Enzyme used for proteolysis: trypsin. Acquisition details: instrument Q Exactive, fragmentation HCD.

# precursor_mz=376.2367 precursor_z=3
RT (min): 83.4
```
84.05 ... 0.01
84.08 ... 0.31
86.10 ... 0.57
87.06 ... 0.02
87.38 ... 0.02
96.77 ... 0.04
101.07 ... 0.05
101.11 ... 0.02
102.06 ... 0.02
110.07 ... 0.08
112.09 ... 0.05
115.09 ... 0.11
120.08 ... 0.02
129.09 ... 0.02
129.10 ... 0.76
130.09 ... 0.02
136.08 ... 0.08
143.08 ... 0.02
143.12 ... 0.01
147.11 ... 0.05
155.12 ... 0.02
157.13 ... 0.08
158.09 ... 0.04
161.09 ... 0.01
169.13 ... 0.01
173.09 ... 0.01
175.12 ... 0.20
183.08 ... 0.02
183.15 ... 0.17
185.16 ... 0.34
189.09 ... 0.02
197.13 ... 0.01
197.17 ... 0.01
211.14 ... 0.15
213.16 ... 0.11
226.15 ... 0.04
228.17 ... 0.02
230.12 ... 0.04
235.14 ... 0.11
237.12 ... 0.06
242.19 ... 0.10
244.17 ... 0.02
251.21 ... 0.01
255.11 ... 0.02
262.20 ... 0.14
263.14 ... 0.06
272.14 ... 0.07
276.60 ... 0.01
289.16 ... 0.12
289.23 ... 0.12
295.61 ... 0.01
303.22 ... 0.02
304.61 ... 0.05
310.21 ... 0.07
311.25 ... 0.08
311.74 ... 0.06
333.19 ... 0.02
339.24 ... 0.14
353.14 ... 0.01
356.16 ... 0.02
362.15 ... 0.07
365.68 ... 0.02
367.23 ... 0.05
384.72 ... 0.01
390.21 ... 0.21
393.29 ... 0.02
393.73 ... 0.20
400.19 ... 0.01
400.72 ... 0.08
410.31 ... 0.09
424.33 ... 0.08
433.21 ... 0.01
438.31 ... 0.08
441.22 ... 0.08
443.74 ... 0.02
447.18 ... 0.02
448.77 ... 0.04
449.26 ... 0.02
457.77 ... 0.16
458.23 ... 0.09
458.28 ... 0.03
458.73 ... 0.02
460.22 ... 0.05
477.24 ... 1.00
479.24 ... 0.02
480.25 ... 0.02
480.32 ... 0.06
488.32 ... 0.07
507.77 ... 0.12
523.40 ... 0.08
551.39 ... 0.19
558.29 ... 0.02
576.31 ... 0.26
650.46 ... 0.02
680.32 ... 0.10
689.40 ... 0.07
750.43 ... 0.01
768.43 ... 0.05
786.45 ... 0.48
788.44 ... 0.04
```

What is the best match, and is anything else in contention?
#1 VIKPLVSTNR (very high, 99%)

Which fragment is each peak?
{"477.24": "y4", "86.10": "immonium L/I", "786.45": "y7", "185.16": "a2", "84.08": "immonium K-NH3", "576.31": "y5", "390.21": "y3", "393.73": "y7++", "175.12": "y1", "551.39": "b5", "457.77": "y8++", "211.14": "b4-NH3++", "339.24": "IKP internal", "289.16": "y2", "213.16": "b2", "242.19": "IK internal", "410.31": "a4", "438.31": "b4", "523.40": "a5", "689.40": "y6", "310.21": "PLV internal", "272.14": "y2-NH3", "112.09": "immonium R-NH3", "768.43": "y7-H2O", "460.22": "y4-NH3", "158.09": "y1-NH3", "230.12": "y4-H2O++", "448.77": "y8-H2O++", "226.15": "KP internal", "558.29": "y5-H2O", "449.26": "y8-NH3++", "101.11": "immonium K", "189.09": "ST internal", "87.06": "immonium N", "650.46": "b6", "384.72": "y7-H2O++", "161.09": "ST-CO internal"}

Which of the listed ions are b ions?
b2, b4, b5 and b6.